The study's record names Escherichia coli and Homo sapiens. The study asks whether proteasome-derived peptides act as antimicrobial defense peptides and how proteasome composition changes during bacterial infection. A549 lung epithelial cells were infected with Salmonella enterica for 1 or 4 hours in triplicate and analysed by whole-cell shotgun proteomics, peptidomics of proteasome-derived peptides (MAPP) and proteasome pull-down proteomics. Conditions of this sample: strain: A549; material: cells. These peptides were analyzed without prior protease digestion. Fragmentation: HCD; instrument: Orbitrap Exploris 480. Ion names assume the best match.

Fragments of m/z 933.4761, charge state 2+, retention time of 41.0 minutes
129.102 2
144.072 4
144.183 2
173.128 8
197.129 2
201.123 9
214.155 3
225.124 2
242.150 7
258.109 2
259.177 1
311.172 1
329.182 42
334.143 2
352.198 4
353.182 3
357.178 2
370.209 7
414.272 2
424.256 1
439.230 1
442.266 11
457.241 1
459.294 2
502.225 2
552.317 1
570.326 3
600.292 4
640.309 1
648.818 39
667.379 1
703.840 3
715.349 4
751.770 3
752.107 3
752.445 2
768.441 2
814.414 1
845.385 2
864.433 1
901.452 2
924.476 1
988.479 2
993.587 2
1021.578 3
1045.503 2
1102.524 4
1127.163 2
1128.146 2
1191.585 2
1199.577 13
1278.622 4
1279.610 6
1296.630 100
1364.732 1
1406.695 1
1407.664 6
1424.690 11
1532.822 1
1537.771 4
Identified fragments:
1296.630 y14
329.182 b3
648.818 y14 2+
1199.577 y13
442.266 b4
1424.690 y15
201.123 b2
173.128 a2
370.209 QIQ internal
242.150 IQ internal
1279.610 y14-NH3
1407.664 y15-NH3
1278.622 y14-H2O
1102.524 y12
715.349 y7
1537.771 y16
600.292 y13 2+
703.840 y15-H2O 2+
214.155 IQ-CO internal
570.326 b5
414.272 a4
901.452 y9
502.225 y5
1045.503 y11
988.479 y10
552.317 b5-H2O
1364.732 b14
311.172 b3-H2O
814.414 y8
424.256 b4-H2O
924.476 parent-H2O 2+
667.379 b6
Possible peptides:
- SIQIQPPGGSSVGRPNGQS	99%
Formula: C77H128N26O28 | Calculated monoisotopic mass: 1864.9391 Da | Cleavages seen: 12 of 18 | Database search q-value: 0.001 | Protein match: Desumoylating isopeptidase 1 (DESI1, Q6ICB0) | Protein positions: 150-168 | Measured neutral mass: 1864.938 Da | Residues whose order the peaks leave open: S1-I2, G13-R14, P15-S19